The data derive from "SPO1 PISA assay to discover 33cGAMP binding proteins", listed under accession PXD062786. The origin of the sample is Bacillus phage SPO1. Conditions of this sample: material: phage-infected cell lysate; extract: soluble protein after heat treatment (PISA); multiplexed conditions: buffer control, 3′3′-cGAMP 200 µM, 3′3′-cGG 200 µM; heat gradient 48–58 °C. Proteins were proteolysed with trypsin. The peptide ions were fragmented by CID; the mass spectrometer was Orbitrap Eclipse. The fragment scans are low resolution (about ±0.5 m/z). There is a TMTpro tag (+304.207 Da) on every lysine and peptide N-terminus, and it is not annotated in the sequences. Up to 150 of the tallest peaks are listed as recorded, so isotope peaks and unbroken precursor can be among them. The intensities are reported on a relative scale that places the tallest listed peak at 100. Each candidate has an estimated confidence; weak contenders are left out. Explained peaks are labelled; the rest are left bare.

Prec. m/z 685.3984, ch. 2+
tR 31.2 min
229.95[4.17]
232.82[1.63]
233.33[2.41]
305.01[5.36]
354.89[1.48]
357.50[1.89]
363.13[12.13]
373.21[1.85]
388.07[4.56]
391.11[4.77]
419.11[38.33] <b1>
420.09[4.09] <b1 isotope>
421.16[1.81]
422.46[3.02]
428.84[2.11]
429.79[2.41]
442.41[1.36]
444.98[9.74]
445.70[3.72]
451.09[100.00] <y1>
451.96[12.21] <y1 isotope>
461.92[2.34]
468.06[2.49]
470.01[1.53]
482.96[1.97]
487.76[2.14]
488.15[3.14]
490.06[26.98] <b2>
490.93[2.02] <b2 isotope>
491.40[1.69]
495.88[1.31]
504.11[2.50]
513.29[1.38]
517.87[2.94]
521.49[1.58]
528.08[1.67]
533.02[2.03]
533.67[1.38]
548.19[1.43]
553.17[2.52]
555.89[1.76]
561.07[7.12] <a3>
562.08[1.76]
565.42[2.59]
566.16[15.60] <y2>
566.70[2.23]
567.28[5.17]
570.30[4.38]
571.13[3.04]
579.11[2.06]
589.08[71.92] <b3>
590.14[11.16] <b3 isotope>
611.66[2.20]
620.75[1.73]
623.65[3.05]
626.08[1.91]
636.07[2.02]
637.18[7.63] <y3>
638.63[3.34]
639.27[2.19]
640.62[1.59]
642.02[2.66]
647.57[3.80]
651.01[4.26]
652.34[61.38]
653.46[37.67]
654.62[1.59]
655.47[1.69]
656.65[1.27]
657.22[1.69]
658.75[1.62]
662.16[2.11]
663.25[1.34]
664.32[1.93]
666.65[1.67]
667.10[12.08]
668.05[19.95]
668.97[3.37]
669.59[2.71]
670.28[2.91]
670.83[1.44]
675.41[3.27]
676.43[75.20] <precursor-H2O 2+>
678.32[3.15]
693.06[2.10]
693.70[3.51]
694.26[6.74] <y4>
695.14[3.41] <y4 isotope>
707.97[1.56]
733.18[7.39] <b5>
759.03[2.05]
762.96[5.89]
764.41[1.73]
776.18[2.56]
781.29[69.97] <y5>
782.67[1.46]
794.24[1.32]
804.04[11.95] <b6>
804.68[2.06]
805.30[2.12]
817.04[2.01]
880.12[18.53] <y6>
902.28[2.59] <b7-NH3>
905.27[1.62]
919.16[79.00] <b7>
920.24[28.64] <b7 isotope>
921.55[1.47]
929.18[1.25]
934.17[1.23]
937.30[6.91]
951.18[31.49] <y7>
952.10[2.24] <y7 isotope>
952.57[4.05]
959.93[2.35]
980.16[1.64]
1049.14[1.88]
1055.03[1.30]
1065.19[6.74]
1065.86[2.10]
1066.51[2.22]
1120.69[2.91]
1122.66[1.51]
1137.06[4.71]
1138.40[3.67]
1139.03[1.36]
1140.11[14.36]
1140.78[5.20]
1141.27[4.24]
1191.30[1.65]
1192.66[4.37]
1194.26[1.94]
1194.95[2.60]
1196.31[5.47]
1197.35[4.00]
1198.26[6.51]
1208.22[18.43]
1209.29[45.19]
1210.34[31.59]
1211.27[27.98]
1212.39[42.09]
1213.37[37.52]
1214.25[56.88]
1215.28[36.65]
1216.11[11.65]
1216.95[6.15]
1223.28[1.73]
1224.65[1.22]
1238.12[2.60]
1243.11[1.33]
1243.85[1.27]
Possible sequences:
#1 NAVSGADK, 0.99
Modified residues: only the fixed ones
Molecular formula: C46[13C]14H102N12[15N]4O19
Precursor mass error: -2.6 ppm
Intensity explained: 45%
Bond coverage: 7 of 7
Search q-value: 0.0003
Observed mass: 1368.782 Da